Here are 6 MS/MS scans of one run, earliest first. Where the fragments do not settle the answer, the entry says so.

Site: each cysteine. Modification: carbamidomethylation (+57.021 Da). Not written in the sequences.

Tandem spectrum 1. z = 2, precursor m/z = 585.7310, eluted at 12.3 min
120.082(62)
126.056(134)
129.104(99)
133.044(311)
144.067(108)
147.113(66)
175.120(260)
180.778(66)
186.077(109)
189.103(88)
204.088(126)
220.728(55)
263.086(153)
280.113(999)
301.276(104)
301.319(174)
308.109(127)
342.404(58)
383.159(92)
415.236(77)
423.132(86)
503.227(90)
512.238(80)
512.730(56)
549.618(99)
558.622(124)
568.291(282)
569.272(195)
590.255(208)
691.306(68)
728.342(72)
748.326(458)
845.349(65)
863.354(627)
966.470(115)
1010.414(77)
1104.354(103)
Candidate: CFDGTSDGS[Dehydrated]SR - very low, 30%; alternatively CFDGTSDGSS[Dehydrated]R - very low, 30%; alternatively CFDGTSD[Dehydrated]GSSR - very low, 25%
Same sequence; the site is what is uncertain.
Fragment annotation (first sequence): 175.120 = y1, 503.227 = y5, 590.255 = y6, 691.306 = y7, 748.326 = y8, 863.354 = y9, 1010.414 = y10, 308.109 = b2, 423.132 = b3, 845.349 = y9-18, 133.044 = a1, 280.113 = a2, 120.082 = immonium F

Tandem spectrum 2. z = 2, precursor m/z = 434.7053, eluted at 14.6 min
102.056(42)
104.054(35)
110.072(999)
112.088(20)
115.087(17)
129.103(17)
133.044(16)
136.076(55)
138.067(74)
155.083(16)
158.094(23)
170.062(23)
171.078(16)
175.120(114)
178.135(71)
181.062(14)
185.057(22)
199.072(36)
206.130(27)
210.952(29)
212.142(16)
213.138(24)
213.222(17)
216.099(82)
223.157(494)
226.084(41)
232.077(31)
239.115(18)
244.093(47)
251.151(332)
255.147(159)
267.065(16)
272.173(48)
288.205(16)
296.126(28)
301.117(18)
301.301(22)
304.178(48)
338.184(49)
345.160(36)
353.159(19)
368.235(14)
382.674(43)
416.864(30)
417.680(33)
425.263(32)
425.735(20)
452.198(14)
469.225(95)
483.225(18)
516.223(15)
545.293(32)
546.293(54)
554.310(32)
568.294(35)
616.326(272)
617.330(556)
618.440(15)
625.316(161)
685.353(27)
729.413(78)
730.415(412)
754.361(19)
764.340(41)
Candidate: NEGVMYR - fairly high, 90%
Elemental formula: C36H57N11O12S | Error: +5.9 ppm | Bond coverage: 6 of 6 | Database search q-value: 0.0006
Fragment annotation: 175.120 = y1, 338.184 = y2, 469.225 = y3, 568.294 = y4, 625.316 = y5, 754.361 = y6, 244.093 = b2, 301.117 = b3, 158.094 = y1-17, 452.198 = y3-17, 226.084 = b2-18, 216.099 = a2, 102.056 = immonium E, 104.054 = immonium M, 112.088 = immonium R-17, 136.076 = immonium Y

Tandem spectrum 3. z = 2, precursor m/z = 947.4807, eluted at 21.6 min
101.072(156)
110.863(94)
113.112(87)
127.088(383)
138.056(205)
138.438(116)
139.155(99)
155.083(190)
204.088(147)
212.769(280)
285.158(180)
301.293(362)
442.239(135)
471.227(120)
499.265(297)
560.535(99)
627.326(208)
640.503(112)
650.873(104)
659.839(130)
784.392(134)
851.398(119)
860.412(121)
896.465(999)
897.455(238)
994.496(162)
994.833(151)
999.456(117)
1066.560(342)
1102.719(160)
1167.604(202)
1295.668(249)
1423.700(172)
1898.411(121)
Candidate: GVQGEQGATGLP[Oxidation]GVQGPP[Oxidation]GR - very low, 35%
Fragment annotation: 442.239 = y4, 499.265 = y5, 627.326 = y6, 896.465 = y9, 1066.560 = y11, 1167.604 = y12, 1295.668 = y14, 285.158 = b3, 471.227 = b5, 860.412 = y18-18^2, 127.088 = int(GP-28), 155.083 = int(GP), 101.072 = immonium Q

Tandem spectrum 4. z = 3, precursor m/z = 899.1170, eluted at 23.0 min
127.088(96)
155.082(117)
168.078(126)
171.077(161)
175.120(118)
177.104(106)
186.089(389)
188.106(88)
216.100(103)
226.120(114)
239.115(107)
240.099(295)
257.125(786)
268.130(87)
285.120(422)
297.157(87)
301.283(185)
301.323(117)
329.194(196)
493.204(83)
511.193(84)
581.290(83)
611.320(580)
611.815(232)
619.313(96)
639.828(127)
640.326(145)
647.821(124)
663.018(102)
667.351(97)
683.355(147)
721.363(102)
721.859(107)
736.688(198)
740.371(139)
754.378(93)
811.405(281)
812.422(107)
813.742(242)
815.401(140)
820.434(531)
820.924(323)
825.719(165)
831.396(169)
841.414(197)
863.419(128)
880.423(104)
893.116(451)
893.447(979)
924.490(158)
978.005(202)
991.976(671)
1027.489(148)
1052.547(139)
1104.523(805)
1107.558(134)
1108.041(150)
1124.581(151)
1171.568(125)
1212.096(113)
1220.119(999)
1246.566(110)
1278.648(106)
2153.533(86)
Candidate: QGAPGASGDRGPP[Oxidation]GPVGPP[Oxidation]GLTGPAGEPGR - very low, 35%
Fragment annotation: 175.120 = y1, 329.194 = y3, 683.355 = y7, 740.371 = y8, 841.414 = y9, 1124.581 = y12, 611.320 = y13^2, 1278.648 = y14, 639.828 = y14^2, 978.005 = y21^2, 1107.558 = y24^2, 1171.568 = y26^2, 1220.119 = y27^2, 813.742 = y27^3, 186.089 = b2, 257.125 = b3, 168.078 = b2-18, 239.115 = b3-18, 240.099 = b3-17, 893.116 = p-18^3, 893.447 = p-17^3, 127.088 = int(PG-28), 155.082 = int(PG), 171.077 = int(P[Oxidation]G), 216.100 = int(GAS), 226.120 = int(GAP), 268.130 = int(GPP[Oxidation]), 297.157 = int(APGA), 640.326 = y14^2 M+1

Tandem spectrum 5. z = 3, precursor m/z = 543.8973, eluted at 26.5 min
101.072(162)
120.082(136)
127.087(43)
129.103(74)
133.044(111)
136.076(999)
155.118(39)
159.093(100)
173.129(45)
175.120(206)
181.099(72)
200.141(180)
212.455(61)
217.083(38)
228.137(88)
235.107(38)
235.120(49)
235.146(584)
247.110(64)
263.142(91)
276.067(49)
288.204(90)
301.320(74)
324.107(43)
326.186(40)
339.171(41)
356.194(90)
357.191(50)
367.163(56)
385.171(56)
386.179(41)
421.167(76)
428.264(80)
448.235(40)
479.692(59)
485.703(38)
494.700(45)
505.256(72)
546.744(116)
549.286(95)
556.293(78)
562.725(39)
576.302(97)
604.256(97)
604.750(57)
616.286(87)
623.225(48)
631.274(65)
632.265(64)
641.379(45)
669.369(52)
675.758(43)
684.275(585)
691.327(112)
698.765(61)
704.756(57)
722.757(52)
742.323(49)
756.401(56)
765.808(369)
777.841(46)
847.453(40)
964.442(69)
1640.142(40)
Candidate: VYCDFSTGETCIR with a sodium ion in place of a proton (+21.982 Da); the site is not settled - fairly high, 90%
Fragment annotation: 175.120 = y1, 288.204 = y2, 448.235 = y3, 549.286 = y4, 546.744 = y9^2, 604.256 = y10^2, 684.275 = y11^2, 765.808 = y12^2, 263.142 = b2, 675.758 = y11-17^2, 235.146 = a2, 276.067 = int(CD), 120.082 = immonium F, 133.044 = immonium C(cam), 136.076 = immonium Y

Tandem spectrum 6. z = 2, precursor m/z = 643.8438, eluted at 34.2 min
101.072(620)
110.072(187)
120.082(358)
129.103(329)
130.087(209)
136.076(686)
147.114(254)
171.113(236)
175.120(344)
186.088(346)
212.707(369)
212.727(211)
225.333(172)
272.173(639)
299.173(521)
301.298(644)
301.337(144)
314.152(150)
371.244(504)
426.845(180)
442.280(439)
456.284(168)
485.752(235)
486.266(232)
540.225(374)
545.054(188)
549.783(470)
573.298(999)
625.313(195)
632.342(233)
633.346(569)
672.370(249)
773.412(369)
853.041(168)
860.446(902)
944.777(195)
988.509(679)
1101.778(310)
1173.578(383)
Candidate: IGQQSTVSDVPR - high, 99%
Elemental formula: C53H91N17O20 | Error: +8.1 ppm | Bond coverage: 11 of 11 | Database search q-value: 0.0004
Fragment annotation: 175.120 = y1, 272.173 = y2, 371.244 = y3, 486.266 = y4, 573.298 = y5, 672.370 = y6, 773.412 = y7, 860.446 = y8, 988.509 = y9, 1173.578 = y11, 171.113 = b2, 299.173 = b3, 485.752 = y9-18^2, 549.783 = y10-18^2, 186.088 = int(GQ), 101.072 = immonium Q

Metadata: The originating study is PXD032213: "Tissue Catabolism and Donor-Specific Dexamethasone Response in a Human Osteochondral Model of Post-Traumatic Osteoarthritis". The sample under study is from Homo sapiens. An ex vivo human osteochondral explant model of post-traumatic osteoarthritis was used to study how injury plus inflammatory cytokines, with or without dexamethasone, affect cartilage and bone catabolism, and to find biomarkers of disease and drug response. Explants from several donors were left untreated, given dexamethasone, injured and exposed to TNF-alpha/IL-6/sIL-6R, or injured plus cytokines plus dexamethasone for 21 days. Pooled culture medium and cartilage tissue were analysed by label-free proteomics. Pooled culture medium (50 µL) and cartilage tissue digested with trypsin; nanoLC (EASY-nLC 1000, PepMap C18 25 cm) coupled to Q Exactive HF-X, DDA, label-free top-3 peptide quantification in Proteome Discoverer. Sample conditions: material: explant culture medium; clinical group: normal (Collins grade 0-1); treatment: no treatment; time: pooled medium days 3-21; medium: low-glucose phenol red-free DMEM. The proteins were cleaved with trypsin. The mass spectrometer used was Q Exactive HF-X, with HCD as the fragmentation method.